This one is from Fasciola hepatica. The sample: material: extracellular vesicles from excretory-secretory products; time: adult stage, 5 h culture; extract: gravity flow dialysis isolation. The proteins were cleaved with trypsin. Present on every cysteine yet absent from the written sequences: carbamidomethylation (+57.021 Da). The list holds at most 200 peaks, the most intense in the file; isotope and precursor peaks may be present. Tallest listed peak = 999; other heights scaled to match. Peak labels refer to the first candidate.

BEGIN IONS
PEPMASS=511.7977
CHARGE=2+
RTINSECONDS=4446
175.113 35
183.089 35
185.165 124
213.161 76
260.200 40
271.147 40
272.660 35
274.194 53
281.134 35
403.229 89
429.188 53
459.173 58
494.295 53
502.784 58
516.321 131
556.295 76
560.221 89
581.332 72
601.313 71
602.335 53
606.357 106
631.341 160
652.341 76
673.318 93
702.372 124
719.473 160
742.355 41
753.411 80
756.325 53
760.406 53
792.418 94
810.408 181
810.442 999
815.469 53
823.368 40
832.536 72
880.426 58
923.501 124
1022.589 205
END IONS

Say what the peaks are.
260.200 = y2, 494.295 = y4, 581.332 = y5, 753.411 = y7, 810.442 = y8, 213.161 = b2, 792.418 = y8-18, 185.165 = a2, 502.784 = p-18^2, 1022.589 = p

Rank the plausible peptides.
VLGTASFSLK
Estimated probability: 0.99

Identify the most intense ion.
It is y8 at m/z 810.442: the last 8 residues (GTASFSLK), charge 1+.

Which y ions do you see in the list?
y2, y4, y5, y7 and y8.

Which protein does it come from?
DM14 domain-containing protein (D915_002911, A0A4E0RX64), residues 794 to 803.

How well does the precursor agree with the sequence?
Referenced to the computed m/z of 511.7977, the error is 0.0 ppm.